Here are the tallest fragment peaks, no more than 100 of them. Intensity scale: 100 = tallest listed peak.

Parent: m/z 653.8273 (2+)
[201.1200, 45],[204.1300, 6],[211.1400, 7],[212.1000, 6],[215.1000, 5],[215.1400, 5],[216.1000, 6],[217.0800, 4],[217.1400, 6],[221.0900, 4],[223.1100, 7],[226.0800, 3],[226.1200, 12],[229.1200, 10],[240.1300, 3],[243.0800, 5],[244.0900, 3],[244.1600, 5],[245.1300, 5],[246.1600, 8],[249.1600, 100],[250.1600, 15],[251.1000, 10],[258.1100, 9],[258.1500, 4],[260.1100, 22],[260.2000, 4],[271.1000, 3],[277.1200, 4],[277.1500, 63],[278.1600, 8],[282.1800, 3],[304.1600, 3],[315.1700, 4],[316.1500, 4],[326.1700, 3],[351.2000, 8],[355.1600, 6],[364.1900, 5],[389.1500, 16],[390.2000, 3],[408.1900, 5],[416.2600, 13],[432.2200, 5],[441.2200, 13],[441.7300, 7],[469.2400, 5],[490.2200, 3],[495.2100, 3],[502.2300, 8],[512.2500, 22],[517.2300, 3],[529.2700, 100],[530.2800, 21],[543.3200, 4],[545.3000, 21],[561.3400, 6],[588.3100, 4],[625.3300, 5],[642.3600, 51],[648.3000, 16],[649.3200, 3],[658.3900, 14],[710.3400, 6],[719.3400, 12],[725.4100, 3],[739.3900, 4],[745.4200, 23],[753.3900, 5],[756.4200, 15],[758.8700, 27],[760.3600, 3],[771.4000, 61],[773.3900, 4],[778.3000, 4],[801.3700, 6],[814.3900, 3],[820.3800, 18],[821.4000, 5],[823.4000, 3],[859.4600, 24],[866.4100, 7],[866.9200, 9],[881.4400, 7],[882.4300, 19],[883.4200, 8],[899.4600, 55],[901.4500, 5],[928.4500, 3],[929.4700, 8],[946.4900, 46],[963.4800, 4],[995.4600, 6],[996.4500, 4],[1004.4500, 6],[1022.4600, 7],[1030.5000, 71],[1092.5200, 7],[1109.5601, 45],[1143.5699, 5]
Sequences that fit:
- YLMQELPQER [99%]
Modified residues: none
Molecular formula: C57H91N15O18S
Precursor mass error: +1.0 ppm
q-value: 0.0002
Protein: Long-chain specific acyl-CoA dehydrogenase, mitochondrial (Acadl, P15650)
Taxon: Rattus norvegicus
Neutral mass: 1305.640 Da
Order taken from the database: E9-R10
Fragment ions:
ion	m/z
y2	304.1600
y3	432.2200
y4	529.2700
y5	642.3600
y6	771.4000
y7	899.4600
y8	1030.5000
y9	1143.5699
b2	277.1500
b3	408.1900
y4-17	512.2500
y5-17	625.3300
y6-18	753.3900
y7-18	881.4400
y7-17	882.4300
y7-18^2	441.2200
b6-18	760.3600
a2	249.1600
internal-PQ	226.1200
internal-LM	245.1300
internal-QE	258.1100
internal-PQE	355.1600
internal-MQE	389.1500
internal-LMQE	502.2300

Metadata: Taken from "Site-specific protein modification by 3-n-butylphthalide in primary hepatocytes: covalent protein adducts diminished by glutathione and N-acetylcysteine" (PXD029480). The sample was obtained from Rattus norvegicus. Digestion was done with trypsin. Instrument: Q Exactive HF-X.